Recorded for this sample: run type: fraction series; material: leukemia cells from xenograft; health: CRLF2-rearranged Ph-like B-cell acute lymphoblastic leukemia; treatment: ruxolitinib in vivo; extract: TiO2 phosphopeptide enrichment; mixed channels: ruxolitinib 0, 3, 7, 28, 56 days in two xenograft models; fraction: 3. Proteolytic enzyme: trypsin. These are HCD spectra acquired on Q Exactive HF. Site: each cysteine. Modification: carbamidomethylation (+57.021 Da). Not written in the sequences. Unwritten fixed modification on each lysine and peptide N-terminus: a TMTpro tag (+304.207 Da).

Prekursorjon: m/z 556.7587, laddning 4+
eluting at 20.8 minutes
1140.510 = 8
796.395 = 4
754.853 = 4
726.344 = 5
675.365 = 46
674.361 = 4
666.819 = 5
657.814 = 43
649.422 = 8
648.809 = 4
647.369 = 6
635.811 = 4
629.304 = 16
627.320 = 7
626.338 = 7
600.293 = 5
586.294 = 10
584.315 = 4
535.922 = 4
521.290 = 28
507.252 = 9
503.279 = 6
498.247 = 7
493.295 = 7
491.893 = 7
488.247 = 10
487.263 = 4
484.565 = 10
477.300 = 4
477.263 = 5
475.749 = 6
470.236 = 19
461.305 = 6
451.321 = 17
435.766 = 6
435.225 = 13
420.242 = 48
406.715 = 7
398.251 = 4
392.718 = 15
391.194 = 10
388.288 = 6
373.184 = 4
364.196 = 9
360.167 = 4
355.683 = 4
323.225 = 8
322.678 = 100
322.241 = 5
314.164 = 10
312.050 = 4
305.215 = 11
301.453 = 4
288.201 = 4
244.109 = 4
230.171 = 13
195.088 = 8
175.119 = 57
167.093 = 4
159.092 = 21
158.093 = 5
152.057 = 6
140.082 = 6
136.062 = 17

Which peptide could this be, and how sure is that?
- DTPGHGSGWAET[Phospho]PRTDR, 0.99

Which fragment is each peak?
y5++ at 322.678, y1 at 175.119, b1 at 420.242, b4 at 675.365, y12-H3PO4++ at 657.814, b2 at 521.290, immonium W at 159.092, int PRTD at 470.236, y11-H3PO4++ at 629.304, b6++ at 435.225, cleaved tag at 305.215, y5-NH3++ at 314.164, y3 at 391.194, y6-H3PO4++ at 364.196, b8++ at 507.252, int GH at 195.088, a2 at 493.295, y5-NH3 at 627.320, y5-H2O at 626.338, b5++ at 406.715, b8-H2O++ at 498.247, b2-H2O at 503.279, a4 at 647.369, y1-NH3 at 158.093, y13-H3PO4++ at 726.344, b9++ at 600.293, y3-H2O at 373.184, y14-H3PO4++ at 754.853, b10++ at 635.811, int GW at 244.109, int GH-CO at 167.093

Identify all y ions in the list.
y1, y3 and y5.

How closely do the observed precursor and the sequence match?
Using the theoretical m/z of 556.7580, one obtains an error of +1.2 ppm.

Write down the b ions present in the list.
b1, b2, b4, b5, b6, b8, b9 and b10.